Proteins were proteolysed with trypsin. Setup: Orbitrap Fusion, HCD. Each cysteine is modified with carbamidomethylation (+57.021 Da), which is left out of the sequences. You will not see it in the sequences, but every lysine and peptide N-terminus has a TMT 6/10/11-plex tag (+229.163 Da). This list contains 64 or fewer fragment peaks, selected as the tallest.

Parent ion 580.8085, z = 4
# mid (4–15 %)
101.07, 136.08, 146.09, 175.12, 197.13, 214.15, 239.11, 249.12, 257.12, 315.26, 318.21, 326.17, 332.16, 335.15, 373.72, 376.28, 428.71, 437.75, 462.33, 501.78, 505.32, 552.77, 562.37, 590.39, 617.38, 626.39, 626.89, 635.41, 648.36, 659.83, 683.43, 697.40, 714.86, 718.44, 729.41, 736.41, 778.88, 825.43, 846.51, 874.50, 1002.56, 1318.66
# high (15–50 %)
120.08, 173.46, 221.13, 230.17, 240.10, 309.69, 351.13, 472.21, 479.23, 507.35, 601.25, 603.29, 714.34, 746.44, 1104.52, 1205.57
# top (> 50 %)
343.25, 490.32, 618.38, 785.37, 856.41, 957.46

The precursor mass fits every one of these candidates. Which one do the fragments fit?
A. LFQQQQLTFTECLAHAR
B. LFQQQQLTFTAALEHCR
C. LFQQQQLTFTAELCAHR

Option B: LFQQQQLTFTAALEHCR.

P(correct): 99%
Peak annotations: 175.12 [y1 +R], 335.15 [y2 +C], 472.21 [y3 +H], 601.25 [y4 +E], 714.34 [y5 +L], 785.37 [y6 +A], 856.41 [y7 +A], 428.71 [y7++], 957.46 [y8 +T], 479.23 [y8++], 1104.52 [y9 +F], 552.77 [y9++], 1205.57 [y10 +T], 603.29 [y10++], 1318.66 [y11 +L], 659.83 [y11++], 343.25 [b1 +L], 490.32 [b2 +F], 618.38 [b3 +Q], 746.44 [b4 +Q], 874.50 [b5 +Q], 1002.56 [b6 +Q], 714.86 [y12-H2O++], 778.88 [y13-H2O++], 729.41 [b4-NH3], 315.26 [a1], 462.33 [a2], 590.39 [a3], 718.44 [a4], 846.51 [a5], 221.13 [int TF-CO], 249.12 [int TF], 257.12 [int QQ], 101.07 [imm. Q], 120.08 [imm. F], 230.17 [intact tag]